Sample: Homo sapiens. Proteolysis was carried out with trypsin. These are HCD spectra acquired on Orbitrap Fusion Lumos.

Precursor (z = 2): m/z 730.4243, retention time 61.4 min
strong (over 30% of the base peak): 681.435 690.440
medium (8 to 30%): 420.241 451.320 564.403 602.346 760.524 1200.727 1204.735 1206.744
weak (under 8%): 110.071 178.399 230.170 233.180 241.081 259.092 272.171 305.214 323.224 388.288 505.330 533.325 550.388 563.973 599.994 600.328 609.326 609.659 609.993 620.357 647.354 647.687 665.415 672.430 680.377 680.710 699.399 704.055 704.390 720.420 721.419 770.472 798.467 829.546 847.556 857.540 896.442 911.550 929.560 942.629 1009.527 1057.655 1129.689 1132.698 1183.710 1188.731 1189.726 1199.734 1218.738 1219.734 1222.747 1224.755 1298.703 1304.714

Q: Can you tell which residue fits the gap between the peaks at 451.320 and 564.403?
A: A residue mass of 113.084, that of leucine or isoleucine (L/I), matches the observed gap of 113.083.

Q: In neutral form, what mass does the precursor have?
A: 1458.834 Da. Working: subtract the proton mass 1.00728 from the m/z, then multiply by 2.

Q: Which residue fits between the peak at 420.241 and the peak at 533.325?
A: Gap 113.084: leucine or isoleucine (L/I), residue mass 113.084.

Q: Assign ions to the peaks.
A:
305.214: whole tag
420.241: b1
451.320: y1
505.330: a2
533.325: b2
564.403: y2
602.346: b3-H3PO4
681.435: p-H3PO4(2+)
699.399: b4-H3PO4
721.419: p-H2O(2+)
760.524: y4
798.467: b5-H3PO4
829.546: y5-H3PO4
896.442: b5
911.550: b6-H3PO4
942.629: y6-H3PO4
1009.527: b6

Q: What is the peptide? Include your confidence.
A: (tmtpro)-DIS(ph)PVLK(tmtpro) (strong) or (tmtpro)-DLS(ph)PVLK(tmtpro) (very weak)
The sequence fits with Ile and with Leu.

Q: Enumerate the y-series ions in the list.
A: y1, y2 and y4.

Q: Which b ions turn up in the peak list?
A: b1, b2, b5 and b6.